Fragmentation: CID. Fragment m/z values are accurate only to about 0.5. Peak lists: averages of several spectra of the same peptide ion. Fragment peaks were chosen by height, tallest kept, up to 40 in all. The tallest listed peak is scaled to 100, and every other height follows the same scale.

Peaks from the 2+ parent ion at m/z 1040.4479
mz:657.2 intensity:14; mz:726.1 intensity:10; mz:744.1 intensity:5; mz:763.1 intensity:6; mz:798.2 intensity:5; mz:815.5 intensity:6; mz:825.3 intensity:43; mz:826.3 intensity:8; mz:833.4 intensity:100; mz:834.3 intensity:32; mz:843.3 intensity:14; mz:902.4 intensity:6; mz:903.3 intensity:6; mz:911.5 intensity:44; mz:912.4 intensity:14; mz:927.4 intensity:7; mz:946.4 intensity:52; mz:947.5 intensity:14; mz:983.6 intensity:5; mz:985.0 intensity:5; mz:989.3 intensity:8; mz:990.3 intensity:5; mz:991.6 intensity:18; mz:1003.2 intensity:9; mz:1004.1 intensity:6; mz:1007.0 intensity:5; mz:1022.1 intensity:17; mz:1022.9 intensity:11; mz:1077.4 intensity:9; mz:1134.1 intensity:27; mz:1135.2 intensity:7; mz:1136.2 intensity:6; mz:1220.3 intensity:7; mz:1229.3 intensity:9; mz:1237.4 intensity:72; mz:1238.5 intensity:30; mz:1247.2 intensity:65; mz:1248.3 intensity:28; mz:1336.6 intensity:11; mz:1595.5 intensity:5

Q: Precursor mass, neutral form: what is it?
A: Evaluating 2 × (m/z − 1.00728) gives 2078.881 Da.

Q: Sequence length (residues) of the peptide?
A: Number of residues: 18.

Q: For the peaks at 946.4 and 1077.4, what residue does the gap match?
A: A difference of 131.0 is observed; it matches methionine (M), residue mass 131.0.

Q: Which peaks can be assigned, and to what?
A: {"y(7)": 833.4, "y(8)": 946.4, "y(9)": 1077.4, "y(10)": 1237.4, "y(11)": 1336.6, "y(14)": 1595.5, "y(14)++": 798.2, "y(16)++": 911.5, "y(17)++": 985.0, "b(6)": 657.2, "b(7)": 744.1, "b(8)": 843.3, "b(9)": 1003.2, "b(10)": 1134.1, "b(11)": 1247.2, "y(10)-NH3": 1220.3, "y(16)-H2O++": 902.4, "b(7)-H2O": 726.1, "b(8)-H2O": 825.3, "b(11)-H2O": 1229.3, "y(7) 13C": 834.3, "y(8) 13C": 947.5, "b(9) 13C": 1004.1, "b(10) 13C": 1135.2, "y(10) 13C": 1238.5, "b(11) 13C": 1248.3}

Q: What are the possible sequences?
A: Q(pyro)FPEDGSVC(cam)MLPTEETEK
Estimated confidence: 99%

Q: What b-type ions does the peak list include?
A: b6, b7, b8, b9, b10 and b11.

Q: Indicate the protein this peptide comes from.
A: Spondin-1 (Spon1, P35446), residues 530 to 547.

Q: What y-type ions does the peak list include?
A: y7, y8, y9, y10, y11, y14, y16 and y17.